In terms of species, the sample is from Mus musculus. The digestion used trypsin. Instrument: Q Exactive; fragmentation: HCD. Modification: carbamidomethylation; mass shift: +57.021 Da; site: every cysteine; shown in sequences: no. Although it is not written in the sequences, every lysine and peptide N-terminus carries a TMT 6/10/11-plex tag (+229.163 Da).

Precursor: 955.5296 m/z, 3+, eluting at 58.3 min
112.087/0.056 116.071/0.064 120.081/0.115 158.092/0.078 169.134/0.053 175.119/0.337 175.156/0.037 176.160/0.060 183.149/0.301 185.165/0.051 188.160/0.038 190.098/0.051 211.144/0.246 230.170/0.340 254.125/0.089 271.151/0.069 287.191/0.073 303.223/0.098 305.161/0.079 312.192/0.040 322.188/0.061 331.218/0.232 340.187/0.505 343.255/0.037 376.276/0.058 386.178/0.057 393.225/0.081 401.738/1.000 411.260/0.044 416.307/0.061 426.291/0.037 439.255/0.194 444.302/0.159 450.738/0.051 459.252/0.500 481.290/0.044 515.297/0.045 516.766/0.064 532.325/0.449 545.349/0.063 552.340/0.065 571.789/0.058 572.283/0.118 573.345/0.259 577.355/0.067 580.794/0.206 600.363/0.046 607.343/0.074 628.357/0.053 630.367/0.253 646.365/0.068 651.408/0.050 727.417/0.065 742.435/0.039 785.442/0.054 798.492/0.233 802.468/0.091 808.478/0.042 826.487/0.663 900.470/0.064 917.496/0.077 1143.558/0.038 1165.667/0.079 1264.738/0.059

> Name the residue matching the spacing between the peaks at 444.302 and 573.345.
Peak-to-peak difference 129.043; matches glutamate (E), residue mass 129.043.

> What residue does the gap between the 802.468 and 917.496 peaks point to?
For a gap of 115.028, the match is aspartate (D), with residue mass 115.027.

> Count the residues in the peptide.
23 amino acid residues.

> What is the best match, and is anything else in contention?
TLEGPVPLEVIVIDQN(+0.98)DNRPIFR
Confidence in the match: firm
Runners-up: n/a

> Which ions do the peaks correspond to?
175.12 y(1); 322.19 y(2); 532.33 y(4); 802.47 y(6); 401.74 y(6)++; 917.50 y(7); 459.25 y(7)++; 516.77 y(8)++; 580.79 y(9)++; 331.22 b(1); 444.30 b(2); 573.35 b(3); 630.37 b(4); 727.42 b(5); 826.49 b(6); 1165.67 b(9); 1264.74 b(10); 158.09 y(1)-NH3; 305.16 y(2)-NH3; 515.30 y(4)-NH3; 785.44 y(6)-NH3; 393.23 y(6)-NH3++; 900.47 y(7)-NH3; 450.74 y(7)-NH3++; 1143.56 y(9)-NH3; 571.79 y(9)-H2O++; 572.28 y(9)-NH3++; 426.29 b(2)-H2O; 808.48 b(6)-H2O; 303.22 a(1); 416.31 a(2); 545.35 a(3); 798.49 a(6); 183.15 internal PL-CO; 211.14 internal PL; 271.15 internal NR; 340.19 internal PLE; 386.18 internal DNR; 439.26 internal VPLE; 481.29 internal NRPI; 552.34 internal PLEVI; 651.41 internal PLEVIV; 112.09 imm R-NH3; 120.08 imm F; 230.17 whole tag

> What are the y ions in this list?
y1, y2, y4, y6, y7, y8 and y9.

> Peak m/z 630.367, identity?
The identity of the m/z 630.367 peak is b(4): the first 4 residues (TLEG), charge 1+.

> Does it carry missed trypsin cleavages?
No, none.

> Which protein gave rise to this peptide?
Cadherin-13 (Cdh13, Q9WTR5), residues 224 to 246; it is shared, with other genes numbering 2.